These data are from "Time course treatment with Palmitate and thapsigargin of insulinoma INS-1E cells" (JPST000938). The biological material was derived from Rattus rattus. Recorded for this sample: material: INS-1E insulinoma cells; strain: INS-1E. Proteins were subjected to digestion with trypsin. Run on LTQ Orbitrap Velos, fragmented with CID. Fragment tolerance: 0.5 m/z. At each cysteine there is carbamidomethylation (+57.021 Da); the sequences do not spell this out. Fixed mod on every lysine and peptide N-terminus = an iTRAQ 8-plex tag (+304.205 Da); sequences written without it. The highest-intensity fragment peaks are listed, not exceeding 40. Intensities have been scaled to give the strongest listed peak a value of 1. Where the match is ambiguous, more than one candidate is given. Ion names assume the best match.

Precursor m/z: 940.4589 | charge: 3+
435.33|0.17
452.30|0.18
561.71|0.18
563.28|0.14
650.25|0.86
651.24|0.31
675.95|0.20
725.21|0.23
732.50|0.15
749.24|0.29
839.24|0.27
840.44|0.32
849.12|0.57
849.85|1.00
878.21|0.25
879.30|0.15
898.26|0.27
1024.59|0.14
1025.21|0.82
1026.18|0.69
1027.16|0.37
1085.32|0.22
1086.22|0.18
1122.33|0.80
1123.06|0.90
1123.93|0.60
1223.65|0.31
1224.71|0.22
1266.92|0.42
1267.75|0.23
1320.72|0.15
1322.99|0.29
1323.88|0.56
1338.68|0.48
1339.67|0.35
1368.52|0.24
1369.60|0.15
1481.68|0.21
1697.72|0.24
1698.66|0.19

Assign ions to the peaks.
y(3) +FLR 435.33, y(4) +Q 563.28, y(5) +S 650.25, y(6) +V 749.24, y(7) +E 878.21, y(9) +PF 1122.33, y(9)^2+ 561.71, y(10) +T 1223.65, y(11) +D 1338.68, b(1) +M[Oxidation] 452.30, b(3) +CI 725.21, b(4) +N 839.24, b(10) 1368.52, b(11) +I 1481.68, b(13) +DT 1697.72, b(13)^2+ 849.85, b(17)^2+ 1085.32, b(20)^2+ +SQF 1266.92, b(21)^2+ +L 1322.99, b(13)-H2O^2+ 840.44, y(8) or b(6) 1025.21, y(5) iso1 651.24, y(7) iso1 879.30, y(10) iso1 1224.71, y(11) iso1 1339.67, b(10) iso1 1369.60, b(13) iso1 1698.66

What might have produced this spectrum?
M[Oxidation]CINSVGNGDIDTPFEVSQFLR [99%]

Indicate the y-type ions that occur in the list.
y3, y4, y5, y6, y7, y9, y10 and y11.

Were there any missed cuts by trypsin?
No site was missed.

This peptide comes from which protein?
Translin-associated protein X (Tsnax, Q9JHB5, Rattus norvegicus), residues 201 to 222.